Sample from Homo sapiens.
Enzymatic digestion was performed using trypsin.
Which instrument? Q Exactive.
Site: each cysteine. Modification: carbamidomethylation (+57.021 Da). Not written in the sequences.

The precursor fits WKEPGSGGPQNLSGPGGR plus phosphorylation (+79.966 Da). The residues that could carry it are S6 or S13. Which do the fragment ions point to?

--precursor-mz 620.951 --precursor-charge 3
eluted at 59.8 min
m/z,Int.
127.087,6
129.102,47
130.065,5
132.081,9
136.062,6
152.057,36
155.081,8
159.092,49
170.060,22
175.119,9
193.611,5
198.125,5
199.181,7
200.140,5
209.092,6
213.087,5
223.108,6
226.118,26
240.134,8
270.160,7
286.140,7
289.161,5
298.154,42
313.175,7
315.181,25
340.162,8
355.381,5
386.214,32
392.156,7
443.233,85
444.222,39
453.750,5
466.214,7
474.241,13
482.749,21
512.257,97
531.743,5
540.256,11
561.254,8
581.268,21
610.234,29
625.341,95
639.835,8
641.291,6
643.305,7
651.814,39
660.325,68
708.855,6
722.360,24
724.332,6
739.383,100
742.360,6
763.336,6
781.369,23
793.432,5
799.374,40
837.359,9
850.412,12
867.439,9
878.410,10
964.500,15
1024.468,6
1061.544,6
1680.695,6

Take y6 at 610.234, b8 at 799.374 and y8 at 837.359: this evidence fits S13 and not S6. The modification resides on S13; written in full, WKEPGSGGPQNLS(ph)GPGGR.

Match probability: 99%
Identified fragments: 739.383 y8-H3PO4, 512.257 y6-H3PO4, 625.341 y7-H3PO4, 443.233 y5, 660.325 y15-H3PO4++, 159.092 W immonium, 298.154 b2-NH3, 799.374 b8, 444.222 b3, 386.214 y4, 610.234 y6, 226.118 PQ internal, 315.181 b2, 781.369 b8-H2O, 482.749 y10-H3PO4++, 581.268 b5-NH3, 964.500 y10-H3PO4, 878.410 b9-H2O, 837.359 y8, 175.119 y1, 867.439 y9-H3PO4, 155.081 PG internal, 340.162 PQN internal, 561.254 b11-NH3++, 313.175 y7-H3PO4++, 742.360 b7, 127.087 PG-CO internal, 724.332 b7-H2O, 198.125 PQ-CO internal, 193.611 y4++, 531.743 y10++, 289.161 y3